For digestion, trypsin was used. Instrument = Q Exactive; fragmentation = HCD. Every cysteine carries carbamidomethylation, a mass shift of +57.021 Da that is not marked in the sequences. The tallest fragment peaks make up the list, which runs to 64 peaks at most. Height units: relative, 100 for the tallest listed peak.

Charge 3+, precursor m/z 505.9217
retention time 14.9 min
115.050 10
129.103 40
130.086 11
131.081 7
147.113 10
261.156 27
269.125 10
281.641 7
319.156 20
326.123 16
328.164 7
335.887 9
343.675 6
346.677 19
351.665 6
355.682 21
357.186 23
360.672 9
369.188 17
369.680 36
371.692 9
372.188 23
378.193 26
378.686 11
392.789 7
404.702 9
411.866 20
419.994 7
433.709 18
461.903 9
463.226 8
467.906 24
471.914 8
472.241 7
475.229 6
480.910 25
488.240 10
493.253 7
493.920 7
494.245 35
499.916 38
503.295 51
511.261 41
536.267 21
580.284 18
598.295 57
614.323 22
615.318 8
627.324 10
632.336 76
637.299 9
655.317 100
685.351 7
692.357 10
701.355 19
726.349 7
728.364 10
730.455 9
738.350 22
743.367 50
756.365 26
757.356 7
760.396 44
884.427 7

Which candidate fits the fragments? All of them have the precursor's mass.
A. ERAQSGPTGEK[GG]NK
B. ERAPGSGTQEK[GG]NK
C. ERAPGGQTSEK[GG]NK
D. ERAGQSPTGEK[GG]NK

B. b and y ion matches: 9 for A, 15 for B, 9 for C and 9 for D.

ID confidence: 99%
Interpreted peaks:
655.317,b7
632.336,y4
598.295,b6
503.295,y3
743.367,y5-NH3
760.396,y5
511.261,b5
129.103,y1-H2O
499.916,precursor-H2O+++
369.680,b8-H2O++
261.156,y2
756.365,b8
372.188,y5-NH3++
357.186,b3
614.323,y4-H2O
738.350,b8-H2O
319.156,b7-H2O++
580.284,y10++
433.709,b9-H2O++
378.686,b8++
130.086,y1-NH3
269.125,b2-NH3
627.324,a7
147.113,y1
728.364,a8
637.299,b7-H2O
371.692,y5-H2O++
131.081,y2++
884.427,b9
328.164,b7++
493.253,b5-H2O
685.351,y12-NH3++